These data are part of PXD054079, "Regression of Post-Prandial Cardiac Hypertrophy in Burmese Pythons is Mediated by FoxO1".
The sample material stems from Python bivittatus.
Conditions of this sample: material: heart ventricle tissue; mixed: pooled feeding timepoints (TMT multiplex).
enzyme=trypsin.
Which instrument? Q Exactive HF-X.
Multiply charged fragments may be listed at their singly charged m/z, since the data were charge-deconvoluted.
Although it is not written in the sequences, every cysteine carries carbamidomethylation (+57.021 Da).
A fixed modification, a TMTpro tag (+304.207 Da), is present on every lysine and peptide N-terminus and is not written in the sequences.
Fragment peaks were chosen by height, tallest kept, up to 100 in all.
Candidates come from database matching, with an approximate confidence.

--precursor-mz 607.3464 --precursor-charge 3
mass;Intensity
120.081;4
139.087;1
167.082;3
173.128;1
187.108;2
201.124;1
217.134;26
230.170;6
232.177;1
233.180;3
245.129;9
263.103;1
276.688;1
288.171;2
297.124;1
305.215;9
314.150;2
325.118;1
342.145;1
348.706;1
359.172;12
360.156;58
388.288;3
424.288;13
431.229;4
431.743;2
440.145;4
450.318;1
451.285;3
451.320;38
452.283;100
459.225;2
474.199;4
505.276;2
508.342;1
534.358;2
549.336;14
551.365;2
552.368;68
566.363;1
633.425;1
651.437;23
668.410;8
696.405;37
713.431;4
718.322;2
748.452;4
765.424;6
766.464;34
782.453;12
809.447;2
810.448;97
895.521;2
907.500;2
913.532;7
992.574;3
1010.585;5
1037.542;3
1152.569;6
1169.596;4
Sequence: FPFNPFDVTK (near certain)
Modified residues: only the fixed ones
Elemental formula: C76[13C]14H132N14[15N]4O21
Calculated mass: 1819.0166 Da
Error: +0.4 ppm
Matched intensity: 91%
Bonds covered: 9 of 9
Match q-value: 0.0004
From protein: Catalase (CAT, A0A9F2WGG4)
Location: 292-301
Organism: Python bivittatus
What each peak is: 120.08: F immonium, 173.13: internal VT-CO, 201.12: internal VT, 217.13: internal PF-CO, 245.13: internal PF, 263.10: internal FD, 276.69: y2 2+, 305.22: cleaved tag, 359.17: internal PFN, 360.16: internal PFD, 424.29: a1, 451.32: y1, 452.28: b1, 459.23: internal PFDV, 474.20: internal NPFD, 534.36: y2-H2O, 549.34: b2, 552.37: y2, 633.43: y3-H2O, 651.44: y3, 668.41: a3, 696.41: b3, 718.32: internal PFNPFD, 748.45: y4-H2O, 766.46: y4, 782.45: a4, 810.45: b4, 895.52: y5-H2O, 907.50: b5, 913.53: y5, 992.57: y6-H2O, 1010.59: y6, 1037.54: b6-NH3, 1152.57: b7-NH3, 1169.60: b7